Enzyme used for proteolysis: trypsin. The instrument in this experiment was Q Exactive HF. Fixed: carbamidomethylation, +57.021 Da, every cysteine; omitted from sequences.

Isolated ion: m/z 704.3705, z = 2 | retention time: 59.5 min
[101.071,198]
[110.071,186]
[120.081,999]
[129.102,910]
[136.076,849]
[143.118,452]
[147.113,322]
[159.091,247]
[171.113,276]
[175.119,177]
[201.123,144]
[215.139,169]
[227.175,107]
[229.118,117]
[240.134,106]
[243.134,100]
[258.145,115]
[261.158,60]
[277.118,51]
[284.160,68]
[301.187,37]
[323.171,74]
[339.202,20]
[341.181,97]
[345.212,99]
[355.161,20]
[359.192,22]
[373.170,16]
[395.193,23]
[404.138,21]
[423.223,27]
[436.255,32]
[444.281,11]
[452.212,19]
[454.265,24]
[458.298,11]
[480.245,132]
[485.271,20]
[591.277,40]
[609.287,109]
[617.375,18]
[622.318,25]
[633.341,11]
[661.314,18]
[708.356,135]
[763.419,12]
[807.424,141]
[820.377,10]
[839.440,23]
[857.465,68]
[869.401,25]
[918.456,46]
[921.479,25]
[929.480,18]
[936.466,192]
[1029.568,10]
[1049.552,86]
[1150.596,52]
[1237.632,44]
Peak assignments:
147.11: y1 +K
423.22: y3 +FE
480.25: y4 +G
609.29: y5 +E
708.36: y6 +V
807.42: y7 +V
936.47: y8 +E
1049.55: y9 +L
1150.60: y10 +T
1237.63: y11 +S
171.11: b2 +GL
258.15: b3 +S
359.19: b4 +T
129.10: y1-H2O
591.28: y5-H2O
918.46: y8-H2O
240.13: b3-H2O
341.18: b4-H2O
454.27: b5-H2O
143.12: a2
201.12: int(LS)
215.14: int(TL)
229.12: int(EV)
243.13: int(LE)
277.12: int(FE)
120.08: immonium F
Best candidate: GLSTLEVVEGFEK (99%)
Elemental formula: C63H102N14O22 | Calculated mass: 1406.7293 Da | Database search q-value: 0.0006 | Measured neutral mass: 1406.726 Da | Stretches of unproven order: G1-L2, F11-E12